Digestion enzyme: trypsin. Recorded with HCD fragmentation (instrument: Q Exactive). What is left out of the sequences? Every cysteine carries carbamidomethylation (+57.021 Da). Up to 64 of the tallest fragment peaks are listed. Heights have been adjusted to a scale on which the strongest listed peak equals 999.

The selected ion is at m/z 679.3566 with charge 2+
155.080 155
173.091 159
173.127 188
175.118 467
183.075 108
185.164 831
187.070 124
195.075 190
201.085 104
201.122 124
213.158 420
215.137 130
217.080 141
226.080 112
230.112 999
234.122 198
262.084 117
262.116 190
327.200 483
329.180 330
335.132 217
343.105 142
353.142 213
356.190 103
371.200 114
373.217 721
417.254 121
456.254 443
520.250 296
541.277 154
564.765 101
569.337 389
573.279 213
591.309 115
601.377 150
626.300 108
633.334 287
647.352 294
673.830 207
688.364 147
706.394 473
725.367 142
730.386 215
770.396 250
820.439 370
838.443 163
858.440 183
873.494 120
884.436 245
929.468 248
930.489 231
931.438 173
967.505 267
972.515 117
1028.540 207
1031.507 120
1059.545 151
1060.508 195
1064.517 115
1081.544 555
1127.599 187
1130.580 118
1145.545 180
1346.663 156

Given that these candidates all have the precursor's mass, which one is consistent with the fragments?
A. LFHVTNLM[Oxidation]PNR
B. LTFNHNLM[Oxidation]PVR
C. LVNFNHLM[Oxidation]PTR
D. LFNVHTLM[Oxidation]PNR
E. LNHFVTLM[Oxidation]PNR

C.

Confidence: 99%
Annotated peaks: y1 175.12, y3 373.22, y4 520.25, y5 633.33, y6 770.40, y7 884.44, y8 1031.51, y9 1145.55, y9++ 573.28, b2 213.16, b3 327.20, b6 725.37, y3-NH3 356.19, y5-CH4SO 569.34, y6-CH4SO 706.39, y8-CH4SO 967.51, y9-CH4SO 1081.54, y9-CH4SO++ 541.28, y9-NH3++ 564.77, b4-H2O 456.25, b7-H2O 820.44, b9-H2O 1064.52, a2 185.16, prec-CH4SO++ 647.35
Another precursor seems to contribute: TQVVAGTNYYIK (2+), giving b2 230.11, b3 329.18, y8 929.47, y9 1028.54, y10 1127.60